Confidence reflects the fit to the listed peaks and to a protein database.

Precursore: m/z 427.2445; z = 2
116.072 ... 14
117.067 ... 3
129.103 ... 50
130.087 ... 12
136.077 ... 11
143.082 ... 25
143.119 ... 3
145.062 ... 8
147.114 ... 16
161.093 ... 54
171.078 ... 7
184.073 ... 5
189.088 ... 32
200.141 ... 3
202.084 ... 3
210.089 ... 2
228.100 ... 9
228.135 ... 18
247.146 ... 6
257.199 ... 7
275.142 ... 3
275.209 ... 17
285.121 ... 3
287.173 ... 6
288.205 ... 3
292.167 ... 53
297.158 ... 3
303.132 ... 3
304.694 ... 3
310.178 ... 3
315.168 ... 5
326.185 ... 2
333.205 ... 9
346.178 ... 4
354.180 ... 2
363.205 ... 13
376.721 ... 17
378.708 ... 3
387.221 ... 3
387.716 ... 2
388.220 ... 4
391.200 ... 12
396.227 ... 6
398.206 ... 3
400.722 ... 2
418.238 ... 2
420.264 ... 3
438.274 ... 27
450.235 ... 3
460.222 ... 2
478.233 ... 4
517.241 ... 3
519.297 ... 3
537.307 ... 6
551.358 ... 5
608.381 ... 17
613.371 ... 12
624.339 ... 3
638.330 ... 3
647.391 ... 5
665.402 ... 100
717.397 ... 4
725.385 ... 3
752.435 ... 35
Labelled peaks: 665.402: y6, 161.093: a2, 292.167: YK internal, 129.103: y1-H2O, 752.435: y7, 189.088: b2, 438.274: y3, 228.135: GGI internal, 608.381: y5, 275.209: y2, 376.721: y7^2+, 147.114: y1, 130.087: y1-NH3, 391.200: GGIY internal, 136.077: immonium Y, 333.205: y6^2+, 228.100: b3-H2O, 145.062: SG internal, 171.078: b2-H2O, 257.199: y2-H2O, 551.358: y4, 315.168: SGGI internal, 184.073: SGG-H2O internal, 303.132: b4, 285.121: b4-H2O, 202.084: SGG internal, 304.694: y5^2+, 117.067: SG-CO internal, 420.264: y3-H2O, 398.206: b5-H2O, 418.238: p-H2O^2+
Assignment: TSGGIYKK (near certain)
Mods: none
Chemical formula: C38H64N10O12
Mass error: +4.6 ppm
Intensity explained: 77%
Bonds covered: 7 of 7
From protein: Frizzled-10 (FZD10, Q9ULW2)
Residues: 552-559
Protein's organism: Homo sapiens
Measured neutral mass: 852.474 Da
Stretches of unproven order: none

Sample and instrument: Species sampled: Homo sapiens. Fragmented using HCD.